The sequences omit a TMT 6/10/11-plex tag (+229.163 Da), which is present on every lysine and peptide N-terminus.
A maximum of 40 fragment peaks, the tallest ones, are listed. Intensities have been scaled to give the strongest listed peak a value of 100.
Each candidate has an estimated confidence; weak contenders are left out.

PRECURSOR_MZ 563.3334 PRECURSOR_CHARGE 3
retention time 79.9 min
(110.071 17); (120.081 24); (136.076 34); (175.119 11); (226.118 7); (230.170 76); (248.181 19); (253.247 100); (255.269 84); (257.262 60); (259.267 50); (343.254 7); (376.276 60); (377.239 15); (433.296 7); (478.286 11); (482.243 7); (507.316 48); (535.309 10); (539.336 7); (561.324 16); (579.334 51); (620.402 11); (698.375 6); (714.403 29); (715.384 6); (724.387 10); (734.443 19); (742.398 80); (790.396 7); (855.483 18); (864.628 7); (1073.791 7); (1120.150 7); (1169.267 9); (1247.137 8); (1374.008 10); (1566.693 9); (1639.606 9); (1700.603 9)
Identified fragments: 376.276 (y1) | 507.316 (y2) | 620.402 (y3) | 734.443 (y4) | 377.239 (b1) | 478.286 (b2) | 579.334 (b3) | 742.398 (b4) | 855.483 (b5) | 561.324 (b3-H2O) | 724.387 (b4-H2O) | 714.403 (a4) | 120.081 (imm(F)) | 136.076 (imm(Y)) | 230.170 (whole tag)
Sequence: FTTYIVNLMK [secure]
Mods: only the fixed ones
Chemical formula: C74[13C]8H132N14[15N]2O19S
Error: -0.0 ppm
Intensity explained: 51%
Bond coverage: 9 of 9
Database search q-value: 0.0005
Protein match: Beta-galactosidase (KIW84_051904, A0A9D4WQC7)
Neutral mass: 1686.978 Da

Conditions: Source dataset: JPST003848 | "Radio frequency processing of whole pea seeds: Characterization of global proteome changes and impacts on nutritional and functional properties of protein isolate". Material from Lathyrus oleraceus subsp. oleraceus was analysed. Conditions of this sample: material: seed protein isolate. Peptides were generated by digestion with trypsin. The experiment used Q Exactive as its mass spectrometer.